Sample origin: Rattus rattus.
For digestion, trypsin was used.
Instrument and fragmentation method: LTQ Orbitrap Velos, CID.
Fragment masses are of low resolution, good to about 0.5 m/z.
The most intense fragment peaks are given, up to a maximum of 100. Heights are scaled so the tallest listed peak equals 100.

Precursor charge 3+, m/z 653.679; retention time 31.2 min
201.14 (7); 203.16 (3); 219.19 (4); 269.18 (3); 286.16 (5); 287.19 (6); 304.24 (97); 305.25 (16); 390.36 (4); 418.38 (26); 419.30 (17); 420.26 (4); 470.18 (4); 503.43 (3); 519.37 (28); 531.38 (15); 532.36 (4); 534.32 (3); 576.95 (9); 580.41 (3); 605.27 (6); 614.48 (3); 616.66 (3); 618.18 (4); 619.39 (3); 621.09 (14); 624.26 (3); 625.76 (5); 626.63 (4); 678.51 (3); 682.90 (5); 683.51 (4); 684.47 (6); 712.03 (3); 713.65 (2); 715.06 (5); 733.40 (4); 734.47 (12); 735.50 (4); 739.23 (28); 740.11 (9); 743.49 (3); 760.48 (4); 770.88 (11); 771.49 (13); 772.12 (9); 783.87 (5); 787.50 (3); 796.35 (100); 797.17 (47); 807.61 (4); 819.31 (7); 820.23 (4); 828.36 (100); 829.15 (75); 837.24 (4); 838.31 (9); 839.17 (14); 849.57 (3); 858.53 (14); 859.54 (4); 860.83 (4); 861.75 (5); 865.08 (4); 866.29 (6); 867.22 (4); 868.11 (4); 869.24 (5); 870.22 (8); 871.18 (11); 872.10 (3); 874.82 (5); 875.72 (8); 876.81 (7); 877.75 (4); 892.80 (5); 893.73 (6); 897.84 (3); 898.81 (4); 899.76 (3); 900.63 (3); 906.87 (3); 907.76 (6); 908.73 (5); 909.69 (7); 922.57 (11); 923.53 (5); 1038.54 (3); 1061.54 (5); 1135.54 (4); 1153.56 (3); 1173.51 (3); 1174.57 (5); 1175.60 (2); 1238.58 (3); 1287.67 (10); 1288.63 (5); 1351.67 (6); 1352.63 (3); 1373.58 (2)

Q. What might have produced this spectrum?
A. {"(itraq8)-LIM(ox)EDK(itraq8)ADDER": "confident, 99%"}

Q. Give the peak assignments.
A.
  828.36 b9++
  304.24 y2
  519.37 y6++
  418.38 b1
  419.30 y3
  531.38 b2
  922.57 b5
  770.88 b8++
  576.95 y7++
  287.19 y2-NH3
  605.27 y5
  923.53 b5 isotope
  715.06 y9++
  807.61 b4
  420.26 y3 isotope
  532.36 b2 isotope
  390.36 a1
  503.43 a2
  678.51 b3
  534.32 y4

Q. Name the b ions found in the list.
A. b1, b2, b3, b4, b5, b8 and b9.

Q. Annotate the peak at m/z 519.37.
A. For m/z 519.37, the assignment is y6++: the last 6 residues (KADDER), charge 2+.